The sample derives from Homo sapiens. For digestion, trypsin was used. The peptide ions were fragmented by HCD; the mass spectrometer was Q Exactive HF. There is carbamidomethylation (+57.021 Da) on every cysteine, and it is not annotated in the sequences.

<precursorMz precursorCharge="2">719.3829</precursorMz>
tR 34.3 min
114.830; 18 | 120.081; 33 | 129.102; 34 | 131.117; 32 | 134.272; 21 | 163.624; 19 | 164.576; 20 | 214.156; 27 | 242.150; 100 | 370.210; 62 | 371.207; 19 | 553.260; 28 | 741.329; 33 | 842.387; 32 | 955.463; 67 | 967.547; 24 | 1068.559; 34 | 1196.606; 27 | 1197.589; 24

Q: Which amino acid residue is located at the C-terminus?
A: It is lysine (K).

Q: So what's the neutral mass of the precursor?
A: 1436.751 Da; that is (m/z − 1.00728) times 2.

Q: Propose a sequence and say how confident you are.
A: IQQILTSTGFSDK (high)

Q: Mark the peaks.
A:
120.081 immonium F
129.102 y1-H2O
214.156 a2
242.150 b2
370.210 b3
553.260 y5
741.329 y7
842.387 y8
955.463 y9
1068.559 y10
1196.606 y11

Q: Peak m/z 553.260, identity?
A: Peak m/z 553.260 -> y5: the last 5 residues (GFSDK), charge 1+.

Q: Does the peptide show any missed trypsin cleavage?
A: None present.

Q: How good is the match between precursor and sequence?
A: A theoretical m/z of 719.3828 puts the error at +0.1 ppm.